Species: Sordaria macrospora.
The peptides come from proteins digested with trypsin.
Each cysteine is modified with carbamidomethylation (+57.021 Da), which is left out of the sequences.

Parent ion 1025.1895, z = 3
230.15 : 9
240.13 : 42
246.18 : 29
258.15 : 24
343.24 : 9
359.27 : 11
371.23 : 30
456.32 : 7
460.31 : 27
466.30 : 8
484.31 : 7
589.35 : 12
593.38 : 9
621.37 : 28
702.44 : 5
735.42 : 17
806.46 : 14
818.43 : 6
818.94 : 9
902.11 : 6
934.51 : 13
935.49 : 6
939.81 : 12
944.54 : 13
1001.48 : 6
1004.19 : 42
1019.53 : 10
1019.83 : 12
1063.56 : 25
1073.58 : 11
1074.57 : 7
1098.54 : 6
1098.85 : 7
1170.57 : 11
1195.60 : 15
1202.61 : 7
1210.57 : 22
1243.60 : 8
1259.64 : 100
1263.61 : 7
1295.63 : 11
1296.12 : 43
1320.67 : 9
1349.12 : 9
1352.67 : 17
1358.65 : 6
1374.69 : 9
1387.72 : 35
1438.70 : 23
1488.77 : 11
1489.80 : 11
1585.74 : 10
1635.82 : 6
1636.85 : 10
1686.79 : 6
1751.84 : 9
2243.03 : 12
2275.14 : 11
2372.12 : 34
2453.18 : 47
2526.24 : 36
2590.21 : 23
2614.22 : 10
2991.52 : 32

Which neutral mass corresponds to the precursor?
3072.547 Da. Working: subtract the proton mass 1.00728 from the m/z, then multiply by 3.

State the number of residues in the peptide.
The peptide is 27 residues long.

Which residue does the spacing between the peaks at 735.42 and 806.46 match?
The gap is 71.04, which matches alanine (A), residue mass 71.04.

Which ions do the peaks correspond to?
230.15: a3+, 240.13: b3-H2O+, 246.18: y2+, 258.15: b3+, 343.24: a4+, 359.27: y3+, 371.23: b4+, 456.32: a5+, 460.31: y4+, 466.30: b5-H2O+, 484.31: b5+, 589.35: y5+, 593.38: a6+, 621.37: b6+, 702.44: y6+, 735.42: b7+, 806.46: b8+, 818.43: y14++, 934.51: b9+, 944.54: y8+, 1019.53: prec-NH3+++, 1063.56: b10+, 1073.58: y9+, 1202.61: y10+, 1210.57: b11+, 1259.64: y11+, 1295.63: y22++, 1349.12: b24-H2O++, 1387.72: y12+, 1438.70: b13+, 1488.77: y13+, 1585.74: b14+, 1686.79: b15+, 2275.14: y20-CH4SO+, 2372.12: b21+, 2453.18: y21+, 2526.24: y22-CH4SO+, 2590.21: y22+, 2614.22: b23+

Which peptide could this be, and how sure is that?
GTVLLHNAQEM(ox)LDFTKGEENQLETIVK
Probability: 99%
Other possibilities: none close

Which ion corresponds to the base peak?
m/z 1259.64 is identified as y11+, representing the last 11 residues (GEENQLETIVK), charge 1+.

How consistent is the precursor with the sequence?
The mass error is +0.9 ppm, as the calculated m/z is 1025.1885.

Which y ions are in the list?
y2, y3, y4, y5, y6, y8, y9, y10, y11, y12, y13, y14, y21 and y22.

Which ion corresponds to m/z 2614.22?
m/z 2614.22 represents b23+, namely the first 23 residues (GTVLLHNAQEMLDFTKGEENQLE), charge 1+.